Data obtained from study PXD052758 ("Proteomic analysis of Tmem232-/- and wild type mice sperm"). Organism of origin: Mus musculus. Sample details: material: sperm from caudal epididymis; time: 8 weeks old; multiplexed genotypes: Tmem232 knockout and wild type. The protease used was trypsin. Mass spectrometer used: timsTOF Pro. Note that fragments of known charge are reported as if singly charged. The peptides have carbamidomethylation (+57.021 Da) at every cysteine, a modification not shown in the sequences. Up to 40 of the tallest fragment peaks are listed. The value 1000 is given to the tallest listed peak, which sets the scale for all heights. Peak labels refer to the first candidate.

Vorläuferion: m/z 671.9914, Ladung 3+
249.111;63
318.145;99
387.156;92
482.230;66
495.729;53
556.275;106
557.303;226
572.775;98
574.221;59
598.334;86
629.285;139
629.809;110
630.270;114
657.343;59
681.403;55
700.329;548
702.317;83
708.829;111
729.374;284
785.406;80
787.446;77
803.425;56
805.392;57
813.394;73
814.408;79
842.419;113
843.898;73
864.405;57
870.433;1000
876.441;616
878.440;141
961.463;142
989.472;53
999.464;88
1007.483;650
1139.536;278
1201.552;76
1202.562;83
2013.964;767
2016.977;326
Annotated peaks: 598.334 = y4, 729.374 = y5 +M, 876.441 = y6 +F, 572.775 = y8^2 +HM, 1201.552 = y9 +G, 814.408 = y13^2, 387.156 = b3 +RDD, 629.285 = b5 +LE, 700.329 = b6 +A, 813.394 = b7 +L, 870.433 = b8 +G, 1007.483 = b9 +H, 708.829 = b12^2 +MFM, 805.392 = y13-H2O^2, 482.230 = b4-H2O, 989.472 = b9-H2O, 495.729 = b9-NH3^2, 2013.964 = parent, 1202.562 = y9+i
Suggested sequence: RDDLEALGHMFMYFLR (99%)
Mods: none
Elemental formula: C91H136N24O24S2
Error: -3.8 ppm
Explained intensity: 67%
Bond coverage: 9 of 15
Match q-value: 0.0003
Precursor neutral mass: 2012.952 Da
Stretches of unproven order: R1-D3, L4-E5, Y13-R16